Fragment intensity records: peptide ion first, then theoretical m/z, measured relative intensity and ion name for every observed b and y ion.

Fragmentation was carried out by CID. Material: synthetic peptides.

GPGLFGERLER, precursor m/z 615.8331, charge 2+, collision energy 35
175.119 = 145 [y1]; 212.103 = 97 [b3]; 304.162 = 48 [y2];
325.187 = 97 [b4]; 380.209 = 32 [y6 2+]; 407.714 = 16 [b8 2+];
417.246 = 193 [y3]; 453.743 = 145 [y7 2+]; 464.256 = 48 [b9 2+];
472.255 = 145 [b5]; 510.285 = 193 [y8 2+]; 528.777 = 129 [b10 2+];
529.277 = 129 [b6]; 538.796 = 483 [y9 2+]; 573.347 = 564 [y4];
587.322 = 532 [y10 2+]; 658.320 = 113 [b7]; 702.389 = 48 [y5];
759.411 = 97 [y6]; 814.421 = 113 [b8]; 906.479 = 81 [y7];
927.505 = 81 [b9]; 1019.563 = 48 [y8]; 1056.547 = 999 [b10];
1076.585 = 16 [y9]

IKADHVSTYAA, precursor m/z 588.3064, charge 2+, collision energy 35
242.186 = 10 [b2]; 324.155 = 20 [y3]; 428.250 = 20 [b4];
508.264 = 180 [b9 2+]; 512.235 = 40 [y5]; 531.764 = 30 [y10 2+];
543.783 = 999 [b10 2+]; 565.309 = 50 [b5]; 611.304 = 10 [y6];
664.378 = 130 [b6]; 748.362 = 30 [y7]; 751.410 = 40 [b7];
852.457 = 50 [b8]; 934.427 = 80 [y9]; 1015.521 = 90 [b9]

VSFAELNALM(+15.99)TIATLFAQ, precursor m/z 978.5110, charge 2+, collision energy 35
334.176 = 67 [b3]; 365.182 = 300 [y3]; 405.213 = 100 [b4];
478.266 = 100 [y4]; 534.256 = 67 [b5]; 579.314 = 266 [y5];
647.340 = 233 [b6]; 650.351 = 632 [y6]; 761.383 = 166 [b7];
763.435 = 67 [y7]; 832.420 = 932 [b8]; 864.483 = 333 [y8];
945.504 = 366 [b9]; 1011.518 = 133 [y9]; 1092.539 = 300 [b10];
1124.602 = 300 [y10]; 1193.587 = 200 [b11]; 1195.639 = 100 [y11];
1306.671 = 766 [b12]; 1309.682 = 133 [y12]; 1377.708 = 466 [b13];
1422.766 = 33 [y13]; 1478.756 = 400 [b14]; 1551.809 = 33 [y14];
1591.840 = 999 [b15]; 1738.908 = 166 [b16]